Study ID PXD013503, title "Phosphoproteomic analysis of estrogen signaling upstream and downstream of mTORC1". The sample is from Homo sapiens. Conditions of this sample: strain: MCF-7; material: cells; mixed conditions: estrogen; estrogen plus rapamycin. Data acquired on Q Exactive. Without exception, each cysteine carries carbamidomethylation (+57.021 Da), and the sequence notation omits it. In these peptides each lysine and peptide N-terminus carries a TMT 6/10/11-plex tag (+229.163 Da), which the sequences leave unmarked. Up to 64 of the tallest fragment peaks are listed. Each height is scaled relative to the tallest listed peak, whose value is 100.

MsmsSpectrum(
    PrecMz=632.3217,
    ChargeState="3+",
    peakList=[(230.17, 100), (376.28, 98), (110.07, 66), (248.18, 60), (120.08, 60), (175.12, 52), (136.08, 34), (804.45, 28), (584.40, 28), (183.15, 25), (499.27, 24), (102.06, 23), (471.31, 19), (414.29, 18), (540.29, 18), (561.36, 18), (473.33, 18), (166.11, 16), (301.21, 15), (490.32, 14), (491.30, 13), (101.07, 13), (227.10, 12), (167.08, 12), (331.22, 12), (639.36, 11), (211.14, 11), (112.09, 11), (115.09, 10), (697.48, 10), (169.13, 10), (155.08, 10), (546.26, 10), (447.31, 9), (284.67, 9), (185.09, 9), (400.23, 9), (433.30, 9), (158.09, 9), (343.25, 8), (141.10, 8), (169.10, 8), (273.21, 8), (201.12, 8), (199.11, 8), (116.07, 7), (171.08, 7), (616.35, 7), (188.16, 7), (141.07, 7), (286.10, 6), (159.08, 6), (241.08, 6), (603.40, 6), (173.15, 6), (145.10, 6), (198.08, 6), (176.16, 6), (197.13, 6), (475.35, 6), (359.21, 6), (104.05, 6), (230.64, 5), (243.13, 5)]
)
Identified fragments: 175.12 = y1, 331.22 = y2, 166.11 = y2(2+), 230.64 = y3(2+), 546.26 = y8(2+), 301.21 = b1, 414.29 = b2, 561.36 = b3, 804.45 = b6, 158.09 = y1-17, 273.21 = a1, 102.06 = imm E, 104.05 = imm M, 112.09 = imm R-17, 120.08 = imm F, 230.17 = tag ion
Candidate: ALFAGDIEEMEERR
Probability: 99%
Lower-ranked matches: nothing close
Molecular formula: C78[13C]4H132N21[15N]O27S
Monoisotopic mass: 1893.9458 Da
Mass error: -1.3 ppm
Matched intensity: 35%
Cleavages seen: 7 of 13
From protein: Zinc phosphodiesterase ELAC protein 2 (ELAC2, Q9BQ52)
Residues: 769-782
Residues whose order the peaks leave open: A4-D6, I7-E11